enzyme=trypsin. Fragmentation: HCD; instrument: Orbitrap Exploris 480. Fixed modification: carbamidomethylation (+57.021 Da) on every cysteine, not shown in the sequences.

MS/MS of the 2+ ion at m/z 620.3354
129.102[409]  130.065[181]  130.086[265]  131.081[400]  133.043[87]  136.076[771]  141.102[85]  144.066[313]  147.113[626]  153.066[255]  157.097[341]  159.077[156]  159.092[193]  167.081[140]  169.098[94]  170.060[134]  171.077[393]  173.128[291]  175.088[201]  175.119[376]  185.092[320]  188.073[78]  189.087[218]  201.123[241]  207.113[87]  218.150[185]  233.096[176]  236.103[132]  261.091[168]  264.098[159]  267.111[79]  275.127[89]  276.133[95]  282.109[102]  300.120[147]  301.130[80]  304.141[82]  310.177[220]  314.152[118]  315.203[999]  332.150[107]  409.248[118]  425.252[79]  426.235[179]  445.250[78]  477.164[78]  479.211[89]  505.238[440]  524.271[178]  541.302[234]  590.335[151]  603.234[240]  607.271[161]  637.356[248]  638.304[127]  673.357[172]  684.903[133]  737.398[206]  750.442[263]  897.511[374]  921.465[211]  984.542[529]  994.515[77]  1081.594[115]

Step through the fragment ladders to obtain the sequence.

For precursor m/z 620.3354 and charge 2+: neutral mass 1238.656 Da.

y ladder, starting at 19.018 for water plus a proton, read from the C-terminus:
y1 147.113: +128.095 = K
y2 310.177: +163.064 = Y
y3 409.248: +99.071 = V
y4 524.271: +115.023 = D
y5 637.356: +113.085 = L/I
y6 750.442: +113.086 = L/I
y7 897.511: +147.069 = F
y8 984.542: +87.031 = S
y9 1081.594: +97.052 = P
MH+ minus the last y ion: 158.07 = possibly A + S, or G + T

Result: {158.07}PSFLLDVYK, incomplete where a mass is shown. Each L may be isoleucine.

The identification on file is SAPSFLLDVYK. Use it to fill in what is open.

158.07: SA, 158.069 by calculation
The peptide's calculated mass is 1238.655 Da.

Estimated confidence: almost certain
Peak annotations:
129.102 → y1-H2O
130.086 → y1-NH3
131.081 → a2
136.076 → imm. Y
147.113 → y1
159.077 → b2
310.177 → y2
409.248 → y3
524.271 → y4
541.302 → y9²⁺
637.356 → y5
673.357 → internal PSFLLD
750.442 → y6
897.511 → y7
984.542 → y8
1081.594 → y9